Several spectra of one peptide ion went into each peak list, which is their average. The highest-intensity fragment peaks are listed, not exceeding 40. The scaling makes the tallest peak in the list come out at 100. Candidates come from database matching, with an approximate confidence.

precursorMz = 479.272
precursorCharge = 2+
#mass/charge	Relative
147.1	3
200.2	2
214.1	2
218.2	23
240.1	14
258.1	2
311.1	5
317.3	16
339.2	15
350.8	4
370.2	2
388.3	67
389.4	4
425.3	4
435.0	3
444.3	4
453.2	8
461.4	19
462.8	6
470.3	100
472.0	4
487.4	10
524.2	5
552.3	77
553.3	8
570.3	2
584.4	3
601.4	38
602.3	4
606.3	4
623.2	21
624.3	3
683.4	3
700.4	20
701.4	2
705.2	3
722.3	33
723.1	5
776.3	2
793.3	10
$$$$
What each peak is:
| m/z | ion |
|---|---|
| 147.1 | y1 |
| 200.2 | y2-18 |
| 218.2 | y2 |
| 240.1 | b2-18 |
| 258.1 | b2 |
| 317.3 | y3 |
| 339.2 | b3-18 |
| 350.8 | y7^2 |
| 388.3 | y4 |
| 389.4 | y4 M+1 |
| 453.2 | b4-18 |
| 470.3 | precursor-18^2 |
| 487.4 | y5 |
| 552.3 | b5-18 |
| 570.3 | b5 |
| 584.4 | y6-17 |
| 601.4 | y6 |
| 602.3 | y6 M+1 |
| 683.4 | y7-17 |
| 700.4 | y7 |
| 701.4 | y7 M+1 |
Putative IDs:
1. EQVNVAVAK | 99%
Order taken from the database: E1-Q2

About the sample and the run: Sample: Schizosaccharomyces pombe. Fragment ions were generated by CID. MS2 resolution: low (0.5 m/z tolerance).